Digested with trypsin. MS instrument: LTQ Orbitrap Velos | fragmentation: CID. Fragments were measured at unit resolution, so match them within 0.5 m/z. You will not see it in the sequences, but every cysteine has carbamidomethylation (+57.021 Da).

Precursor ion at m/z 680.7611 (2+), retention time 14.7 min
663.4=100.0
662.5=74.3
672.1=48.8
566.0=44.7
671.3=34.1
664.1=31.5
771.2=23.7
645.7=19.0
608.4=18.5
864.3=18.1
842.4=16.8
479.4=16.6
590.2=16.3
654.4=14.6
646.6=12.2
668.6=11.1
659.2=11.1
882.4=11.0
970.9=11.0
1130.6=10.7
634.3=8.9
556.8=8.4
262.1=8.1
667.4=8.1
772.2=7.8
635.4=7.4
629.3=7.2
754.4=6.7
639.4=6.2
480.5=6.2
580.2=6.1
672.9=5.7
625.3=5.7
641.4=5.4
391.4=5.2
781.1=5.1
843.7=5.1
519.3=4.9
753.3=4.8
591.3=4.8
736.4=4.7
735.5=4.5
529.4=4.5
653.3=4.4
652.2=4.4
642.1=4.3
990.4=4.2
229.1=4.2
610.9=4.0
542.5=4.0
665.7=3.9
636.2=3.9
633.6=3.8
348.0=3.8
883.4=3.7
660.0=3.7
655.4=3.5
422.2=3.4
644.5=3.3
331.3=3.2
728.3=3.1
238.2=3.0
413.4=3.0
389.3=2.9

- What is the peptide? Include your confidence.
  TECQAYEGCDK (near certain)

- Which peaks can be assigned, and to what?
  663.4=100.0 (unassigned)
662.5=74.3 (unassigned)
672.1=48.8 (precursor-H2O++)
566.0=44.7 (y9++)
671.3=34.1 (unassigned)
664.1=31.5 (unassigned)
771.2=23.7 (y6+)
645.7=19.0 (unassigned)
608.4=18.5 (y5+)
864.3=18.1 (b7-H2O+)
842.4=16.8 (y7+)
479.4=16.6 (y4+)
590.2=16.3 (b5+)
654.4=14.6 (unassigned)
646.6=12.2 (unassigned)
668.6=11.1 (unassigned)
659.2=11.1 (unassigned)
882.4=11.0 (b7+)
970.9=11.0 (unassigned)
1130.6=10.7 (y9+)
634.3=8.9 (unassigned)
556.8=8.4 (y9-H2O++)
262.1=8.1 (y2+)
667.4=8.1 (unassigned)
772.2=7.8 (y6+ M+1)
635.4=7.4 (unassigned)
629.3=7.2 (unassigned)
754.4=6.7 (y6-NH3+)
639.4=6.2 (unassigned)
480.5=6.2 (y4+ M+1)
580.2=6.1 (unassigned)
672.9=5.7 (unassigned)
625.3=5.7 (unassigned)
641.4=5.4 (unassigned)
391.4=5.2 (b3+)
781.1=5.1 (unassigned)
843.7=5.1 (unassigned)
519.3=4.9 (b4+)
753.3=4.8 (unassigned)
591.3=4.8 (unassigned)
736.4=4.7 (b6-NH3+)
735.5=4.5 (b6-H2O+)
529.4=4.5 (unassigned)
653.3=4.4 (unassigned)
652.2=4.4 (unassigned)
642.1=4.3 (unassigned)
990.4=4.2 (unassigned)
229.1=4.2 (unassigned)
610.9=4.0 (unassigned)
542.5=4.0 (unassigned)
665.7=3.9 (unassigned)
636.2=3.9 (unassigned)
633.6=3.8 (unassigned)
348.0=3.8 (unassigned)
883.4=3.7 (b7+ M+1)
660.0=3.7 (unassigned)
655.4=3.5 (unassigned)
422.2=3.4 (y3+)
644.5=3.3 (unassigned)
331.3=3.2 (unassigned)
728.3=3.1 (unassigned)
238.2=3.0 (unassigned)
413.4=3.0 (unassigned)
389.3=2.9 (unassigned)

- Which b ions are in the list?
  b3, b4, b5 and b7.